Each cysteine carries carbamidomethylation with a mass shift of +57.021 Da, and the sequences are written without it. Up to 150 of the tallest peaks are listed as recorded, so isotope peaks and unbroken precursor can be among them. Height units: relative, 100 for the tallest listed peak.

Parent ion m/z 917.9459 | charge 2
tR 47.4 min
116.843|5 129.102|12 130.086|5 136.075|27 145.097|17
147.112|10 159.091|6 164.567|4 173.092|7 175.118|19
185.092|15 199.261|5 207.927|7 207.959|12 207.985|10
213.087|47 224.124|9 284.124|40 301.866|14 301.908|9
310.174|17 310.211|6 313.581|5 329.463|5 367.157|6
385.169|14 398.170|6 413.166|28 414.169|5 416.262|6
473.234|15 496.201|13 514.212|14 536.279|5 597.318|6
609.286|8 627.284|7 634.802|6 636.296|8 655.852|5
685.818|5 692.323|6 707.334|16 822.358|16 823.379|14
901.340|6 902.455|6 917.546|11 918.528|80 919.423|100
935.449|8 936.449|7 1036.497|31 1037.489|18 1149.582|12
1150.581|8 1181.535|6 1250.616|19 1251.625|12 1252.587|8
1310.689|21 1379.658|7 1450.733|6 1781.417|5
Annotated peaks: 147.11 y(1) +K | 310.17 y(2) +Y | 473.23 y(3) +Y | 636.30 y(4) +Y | 707.33 y(5) +A | 822.36 y(6) +D | 935.45 y(7) +L | 1036.50 y(8) +T | 1149.58 y(9) +L | 1250.62 y(10) +T | 1379.66 y(11) +E | 1450.73 y(12) +A | 173.09 b(2) +TA | 385.17 b(4) +PD | 129.10 y(1)-H2O | 130.09 y(1)-NH3 | 823.38 y(14)-NH3²⁺ | 367.16 b(4)-H2O | 145.10 a(2) | 284.12 internal APD | 398.17 internal AYY | 413.17 internal PDAE | 514.21 internal PDAET | 136.08 Imm-Y | 414.17 internal PDAE isotope | 936.45 y(7) isotope | 1150.58 y(9) isotope | 1251.63 y(10) isotope
Suggested sequence: TAPDAETLTLDAYYYK
Match confidence: 99%
Lower-ranked matches: n/a
Mods: none
Calculated mass: 1833.8673 Da
Error: +5.4 ppm
Observed mass: 1833.877 Da

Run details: For digestion, trypsin was used. The instrument in this experiment was Q Exactive; ions were fragmented by HCD.